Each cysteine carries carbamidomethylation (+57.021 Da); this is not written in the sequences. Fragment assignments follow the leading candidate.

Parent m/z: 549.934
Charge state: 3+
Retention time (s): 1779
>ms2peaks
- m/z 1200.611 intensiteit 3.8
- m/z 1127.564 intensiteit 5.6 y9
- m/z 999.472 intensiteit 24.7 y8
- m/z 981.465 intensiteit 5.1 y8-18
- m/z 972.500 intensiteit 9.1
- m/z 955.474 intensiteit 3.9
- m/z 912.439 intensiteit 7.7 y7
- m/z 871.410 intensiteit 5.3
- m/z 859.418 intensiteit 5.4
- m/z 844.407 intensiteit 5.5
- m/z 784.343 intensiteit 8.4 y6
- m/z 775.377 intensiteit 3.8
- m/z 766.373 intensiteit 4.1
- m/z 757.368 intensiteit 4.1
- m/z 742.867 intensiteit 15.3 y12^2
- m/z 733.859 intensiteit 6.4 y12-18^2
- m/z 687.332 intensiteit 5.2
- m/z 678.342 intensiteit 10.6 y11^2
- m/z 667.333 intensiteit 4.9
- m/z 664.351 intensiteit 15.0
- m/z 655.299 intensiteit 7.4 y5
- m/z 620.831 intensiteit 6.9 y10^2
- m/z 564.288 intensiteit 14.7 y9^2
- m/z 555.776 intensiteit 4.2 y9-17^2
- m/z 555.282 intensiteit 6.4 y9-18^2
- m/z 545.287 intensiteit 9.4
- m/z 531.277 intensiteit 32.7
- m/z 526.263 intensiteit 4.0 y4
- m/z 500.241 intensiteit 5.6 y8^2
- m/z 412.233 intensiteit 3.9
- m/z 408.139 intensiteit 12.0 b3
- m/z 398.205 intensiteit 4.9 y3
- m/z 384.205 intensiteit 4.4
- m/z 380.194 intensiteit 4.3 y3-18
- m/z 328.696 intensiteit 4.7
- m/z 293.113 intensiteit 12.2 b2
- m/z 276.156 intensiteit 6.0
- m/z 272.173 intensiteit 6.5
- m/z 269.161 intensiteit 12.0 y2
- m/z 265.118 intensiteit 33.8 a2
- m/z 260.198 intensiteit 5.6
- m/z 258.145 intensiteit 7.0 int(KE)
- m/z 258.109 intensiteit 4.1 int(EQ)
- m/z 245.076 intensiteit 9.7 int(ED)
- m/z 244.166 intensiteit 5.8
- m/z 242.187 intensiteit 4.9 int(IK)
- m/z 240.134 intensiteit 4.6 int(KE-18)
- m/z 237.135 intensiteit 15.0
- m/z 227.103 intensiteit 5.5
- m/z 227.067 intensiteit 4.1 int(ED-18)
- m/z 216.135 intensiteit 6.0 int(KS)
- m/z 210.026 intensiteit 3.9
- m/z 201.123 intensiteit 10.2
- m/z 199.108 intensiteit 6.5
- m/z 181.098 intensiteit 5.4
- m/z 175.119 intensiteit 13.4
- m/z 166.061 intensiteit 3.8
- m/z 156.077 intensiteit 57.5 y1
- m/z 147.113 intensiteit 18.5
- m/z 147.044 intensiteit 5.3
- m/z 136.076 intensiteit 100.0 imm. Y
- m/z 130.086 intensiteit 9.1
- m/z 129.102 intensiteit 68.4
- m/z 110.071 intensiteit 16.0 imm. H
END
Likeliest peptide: YEDIKSKEEQELH - 99%
Modifications: none; Taxon: Homo sapiens; Observed mass: 1646.780 Da

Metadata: organism=Homo sapiens. Experimental condition: clinical group: histologically normal; time: adult; material: frontal cortex; extract: basic reversed-phase peptide fractionation; method: basic reversed-phase fractionation, LTQ Orbitrap Elite; fraction: 03. These are HCD spectra.